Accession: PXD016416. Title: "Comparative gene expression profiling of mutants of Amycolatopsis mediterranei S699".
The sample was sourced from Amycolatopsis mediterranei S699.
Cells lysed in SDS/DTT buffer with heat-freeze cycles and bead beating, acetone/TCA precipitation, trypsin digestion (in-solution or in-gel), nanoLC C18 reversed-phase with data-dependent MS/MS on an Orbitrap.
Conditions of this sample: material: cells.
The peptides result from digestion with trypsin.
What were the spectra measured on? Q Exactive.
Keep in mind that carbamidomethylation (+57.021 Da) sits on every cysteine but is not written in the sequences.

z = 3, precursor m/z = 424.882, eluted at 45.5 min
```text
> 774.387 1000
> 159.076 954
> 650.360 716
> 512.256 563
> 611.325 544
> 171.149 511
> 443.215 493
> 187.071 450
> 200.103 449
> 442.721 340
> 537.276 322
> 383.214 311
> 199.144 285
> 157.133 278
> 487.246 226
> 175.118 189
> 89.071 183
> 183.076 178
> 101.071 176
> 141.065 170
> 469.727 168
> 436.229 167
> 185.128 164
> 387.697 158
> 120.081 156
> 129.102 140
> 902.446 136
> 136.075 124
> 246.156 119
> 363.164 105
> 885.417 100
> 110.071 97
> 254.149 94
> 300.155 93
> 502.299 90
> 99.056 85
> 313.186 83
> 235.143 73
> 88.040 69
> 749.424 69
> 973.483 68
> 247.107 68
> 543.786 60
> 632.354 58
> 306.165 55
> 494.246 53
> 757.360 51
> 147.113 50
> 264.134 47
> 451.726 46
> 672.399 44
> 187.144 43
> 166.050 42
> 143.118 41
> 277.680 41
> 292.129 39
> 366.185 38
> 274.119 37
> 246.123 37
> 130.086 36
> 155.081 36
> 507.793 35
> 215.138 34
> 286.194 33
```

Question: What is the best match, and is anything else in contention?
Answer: DALAQYVEHAR [99%]

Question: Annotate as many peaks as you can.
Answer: y6+ 774.39; a2+ 159.08; y4+ 512.26; y5+ 611.33; y7-NH3++ 443.22; b2+ 187.07; int. AQ 200.10; y7-H2O++ 442.72; y3+ 383.21; int. AL-CO 157.13; y8++ 487.25; y1+ 175.12; Q immonium 101.07; int. AL 185.13; y6++ 387.70; y7+ 902.45; Y immonium 136.08; y2+ 246.16; int. AQY 363.16; y7-NH3+ 885.42; H immonium 110.07; b3+ 300.16; int. LAQ 313.19; a1+ 88.04; y8+ 973.48; y9++ 543.79; y5++ 306.17; y4-H2O+ 494.25; y6-NH3+ 757.36; int. QY-CO 264.13; y7++ 451.73; int. QY 292.13; y3-NH3+ 366.19
Probably mixed in: VVLTGFGR, 2+, precursor 424.75. Ions: b2+ 199.14; y4+ 436.23; y5+ 537.28; y6+ 650.36; y7+ 749.42